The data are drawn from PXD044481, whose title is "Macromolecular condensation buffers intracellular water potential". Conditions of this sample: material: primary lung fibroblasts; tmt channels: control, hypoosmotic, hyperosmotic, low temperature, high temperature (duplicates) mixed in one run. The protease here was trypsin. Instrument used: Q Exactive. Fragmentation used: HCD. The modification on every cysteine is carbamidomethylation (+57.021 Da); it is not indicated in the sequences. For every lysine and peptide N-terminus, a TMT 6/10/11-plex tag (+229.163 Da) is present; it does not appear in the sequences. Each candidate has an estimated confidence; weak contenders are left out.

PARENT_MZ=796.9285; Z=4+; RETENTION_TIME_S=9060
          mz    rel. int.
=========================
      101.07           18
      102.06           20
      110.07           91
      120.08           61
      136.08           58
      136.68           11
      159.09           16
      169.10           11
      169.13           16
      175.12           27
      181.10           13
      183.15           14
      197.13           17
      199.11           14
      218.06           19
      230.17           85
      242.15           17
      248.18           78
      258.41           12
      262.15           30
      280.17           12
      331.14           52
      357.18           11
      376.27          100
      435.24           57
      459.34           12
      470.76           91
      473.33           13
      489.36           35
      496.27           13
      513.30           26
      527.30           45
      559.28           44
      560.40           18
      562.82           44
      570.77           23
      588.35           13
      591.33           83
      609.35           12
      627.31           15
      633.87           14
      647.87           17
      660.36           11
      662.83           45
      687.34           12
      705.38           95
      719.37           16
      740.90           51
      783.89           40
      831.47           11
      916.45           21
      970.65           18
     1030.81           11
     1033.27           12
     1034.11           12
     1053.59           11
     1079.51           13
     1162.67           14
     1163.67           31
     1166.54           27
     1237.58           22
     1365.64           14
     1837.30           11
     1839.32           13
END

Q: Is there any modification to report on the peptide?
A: Yes. What should be reported: oxidation on M5.

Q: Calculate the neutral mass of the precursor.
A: 3183.685 Da, found by subtracting 1.00728 from the m/z and multiplying the difference by 4.

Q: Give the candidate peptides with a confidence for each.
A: EHLLM[Oxidation]ALAGIDALLIQASYTQQPAESR
Est. probability: 0.98

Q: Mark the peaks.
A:
y1 +R	175.12
y2 +S	262.15
y5 +PAE	559.28
y6 +Q	687.34
y8 +TQ	916.45
y9 +Y	1079.51
y10 +S	1166.54
y11 +A	1237.58
y12 +Q	1365.64
b2 +EH	496.27
b3 +L	609.35
b5(2+) +LM[Oxidation]	435.24
b6(2+) +A	470.76
b7 +L	1053.59
b7(2+)	527.30
b8(2+) +A	562.82
b9(2+) +G	591.33
b10(2+) +I	647.87
b11(2+) +D	705.38
b12(2+) +A	740.90
int. PA	169.10
int. IQ	242.15
int. AGID	357.18
imm Q	101.07
imm E	102.06
imm H	110.07
imm Y	136.08
intact tag	230.17

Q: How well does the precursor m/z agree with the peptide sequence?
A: Computed m/z 796.9273, giving +1.5 ppm error.

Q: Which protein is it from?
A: Basement membrane-specific heparan sulfate proteoglycan core protein (Hspg2, Q05793), residues 1075 to 1101.

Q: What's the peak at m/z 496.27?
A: At m/z 496.27 the ion is b2, which denotes the first 2 residues (EH), charge 1+.

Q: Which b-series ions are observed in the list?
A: b2, b3, b5, b6, b7, b8, b9, b10, b11 and b12.